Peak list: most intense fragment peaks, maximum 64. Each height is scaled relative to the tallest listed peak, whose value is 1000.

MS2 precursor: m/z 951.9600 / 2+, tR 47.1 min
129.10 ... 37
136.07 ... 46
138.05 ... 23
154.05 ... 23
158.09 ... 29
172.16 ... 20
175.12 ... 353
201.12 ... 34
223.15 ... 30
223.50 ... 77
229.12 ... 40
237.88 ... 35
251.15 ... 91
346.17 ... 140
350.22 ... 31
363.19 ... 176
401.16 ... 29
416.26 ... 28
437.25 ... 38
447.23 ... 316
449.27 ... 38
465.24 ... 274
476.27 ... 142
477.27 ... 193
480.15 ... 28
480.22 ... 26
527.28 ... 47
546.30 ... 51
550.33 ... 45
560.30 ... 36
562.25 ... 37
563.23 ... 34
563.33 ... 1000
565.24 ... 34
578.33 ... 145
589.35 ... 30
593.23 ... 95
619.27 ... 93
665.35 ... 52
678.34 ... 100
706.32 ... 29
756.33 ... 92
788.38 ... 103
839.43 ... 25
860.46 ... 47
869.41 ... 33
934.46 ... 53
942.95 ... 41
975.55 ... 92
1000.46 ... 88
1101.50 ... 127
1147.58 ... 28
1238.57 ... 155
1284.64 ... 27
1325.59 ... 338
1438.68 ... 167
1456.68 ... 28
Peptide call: DLVHLSHTMLHGDGTNR, 0.99
PTMs: none; Elemental formula: C79H127N27O26S; Explained intensity: 51%; Cleavages seen: 13 of 16; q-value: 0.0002; Protein match: Carnitine O-palmitoyltransferase 2, mitochondrial (Cpt2, P52825); Order not shown by the fragments: D1-L2, G14-N16
Matched peaks: {"158.09": "y1-NH3", "175.12": "y1", "201.12": "a2", "223.15": "internal HL-CO", "229.12": "b2", "251.15": "internal HL", "350.22": "internal LVH", "437.25": "a4", "447.23": "y4", "465.24": "b4", "550.33": "a5", "562.25": "y5", "578.33": "b5", "619.27": "y6", "665.35": "b6", "756.33": "y7", "788.38": "y14++", "869.41": "y8", "942.95": "prec-H2O++", "1000.46": "y9", "1101.50": "y10", "1147.58": "b10", "1238.57": "y11", "1284.64": "b11", "1325.59": "y12", "1438.68": "y13", "1456.68": "b13"}

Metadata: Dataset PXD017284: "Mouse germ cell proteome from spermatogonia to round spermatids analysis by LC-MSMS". The specimen is from Mus musculus. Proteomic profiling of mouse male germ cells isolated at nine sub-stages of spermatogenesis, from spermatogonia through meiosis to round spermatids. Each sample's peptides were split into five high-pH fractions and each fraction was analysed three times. Recorded for this sample: material: male germ cells; fraction: fraction 3. The digesting enzyme was trypsin. Spectra from Q Exactive HF, fragmentation method HCD.